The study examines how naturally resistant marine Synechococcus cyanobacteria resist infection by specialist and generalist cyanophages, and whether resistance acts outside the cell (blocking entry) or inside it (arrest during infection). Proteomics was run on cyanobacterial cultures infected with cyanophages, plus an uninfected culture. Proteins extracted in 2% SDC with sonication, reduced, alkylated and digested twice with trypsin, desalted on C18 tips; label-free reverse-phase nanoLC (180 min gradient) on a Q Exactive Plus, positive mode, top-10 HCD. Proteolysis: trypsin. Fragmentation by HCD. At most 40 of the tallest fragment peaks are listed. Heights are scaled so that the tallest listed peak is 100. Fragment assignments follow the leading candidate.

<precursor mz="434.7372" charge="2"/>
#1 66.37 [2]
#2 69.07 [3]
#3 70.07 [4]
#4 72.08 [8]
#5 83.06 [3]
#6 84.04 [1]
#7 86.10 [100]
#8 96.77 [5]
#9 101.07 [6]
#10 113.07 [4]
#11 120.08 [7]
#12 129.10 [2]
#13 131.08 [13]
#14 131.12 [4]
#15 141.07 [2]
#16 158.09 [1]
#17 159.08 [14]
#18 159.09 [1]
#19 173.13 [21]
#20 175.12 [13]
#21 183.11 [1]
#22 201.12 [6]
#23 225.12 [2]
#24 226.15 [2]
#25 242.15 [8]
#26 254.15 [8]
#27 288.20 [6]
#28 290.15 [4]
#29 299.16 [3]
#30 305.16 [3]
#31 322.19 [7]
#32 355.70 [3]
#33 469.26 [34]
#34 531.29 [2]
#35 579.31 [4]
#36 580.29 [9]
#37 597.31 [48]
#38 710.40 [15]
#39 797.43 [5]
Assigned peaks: 86.10 (imm(L/I)); 597.31 (y4); 469.26 (y3); 173.13 (int SI-CO); 710.40 (y5); 159.08 (b2); 175.12 (y1); 131.08 (a2); 580.29 (y4-NH3); 254.15 (b3-H2O); 242.15 (int IQ); 322.19 (y2); 120.08 (imm(F)); 101.07 (imm(Q)); 201.12 (int SI); 797.43 (y6); 579.31 (y4-H2O); 299.16 (y4 2+); 305.16 (y2-NH3); 355.70 (y5 2+); 141.07 (b2-H2O); 84.04 (imm(Q-NH3)); 158.09 (y1-NH3); 183.11 (int SI-H2O)
Rank 1: ASIQFFR
ID confidence: confident, 99%
Mods: none
Molecular formula: C41H61N11O10
Precursor mass error: -0.5 ppm
Intensity explained: 87%
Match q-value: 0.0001
Order taken from the database: none